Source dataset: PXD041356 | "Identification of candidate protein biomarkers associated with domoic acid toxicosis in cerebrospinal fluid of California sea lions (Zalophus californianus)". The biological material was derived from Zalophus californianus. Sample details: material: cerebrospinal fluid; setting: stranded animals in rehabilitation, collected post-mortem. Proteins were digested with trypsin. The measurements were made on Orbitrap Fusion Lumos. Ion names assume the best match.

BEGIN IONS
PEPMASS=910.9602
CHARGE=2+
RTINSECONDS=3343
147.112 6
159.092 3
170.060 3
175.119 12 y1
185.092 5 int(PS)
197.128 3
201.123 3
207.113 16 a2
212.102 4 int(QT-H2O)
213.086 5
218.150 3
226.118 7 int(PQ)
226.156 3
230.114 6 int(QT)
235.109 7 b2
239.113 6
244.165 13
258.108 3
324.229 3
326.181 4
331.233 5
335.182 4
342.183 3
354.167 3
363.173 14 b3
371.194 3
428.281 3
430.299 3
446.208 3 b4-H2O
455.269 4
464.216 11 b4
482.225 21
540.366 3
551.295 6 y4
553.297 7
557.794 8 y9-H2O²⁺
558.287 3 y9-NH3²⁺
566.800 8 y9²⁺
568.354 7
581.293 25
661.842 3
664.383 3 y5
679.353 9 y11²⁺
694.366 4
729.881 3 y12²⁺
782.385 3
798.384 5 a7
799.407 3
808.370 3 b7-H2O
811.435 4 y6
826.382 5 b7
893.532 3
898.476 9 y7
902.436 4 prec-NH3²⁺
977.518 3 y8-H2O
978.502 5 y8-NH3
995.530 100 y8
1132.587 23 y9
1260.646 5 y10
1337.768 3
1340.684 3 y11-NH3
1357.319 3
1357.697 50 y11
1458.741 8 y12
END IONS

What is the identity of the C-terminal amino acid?
R, arginine.

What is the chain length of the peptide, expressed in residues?
15 residues.

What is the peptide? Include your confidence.
SFQTPQHPSFLFQTR, near certain, 99%

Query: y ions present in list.
y1, y4, y5, y6, y7, y8, y9, y10, y11 and y12.

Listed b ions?
b2, b3, b4 and b7.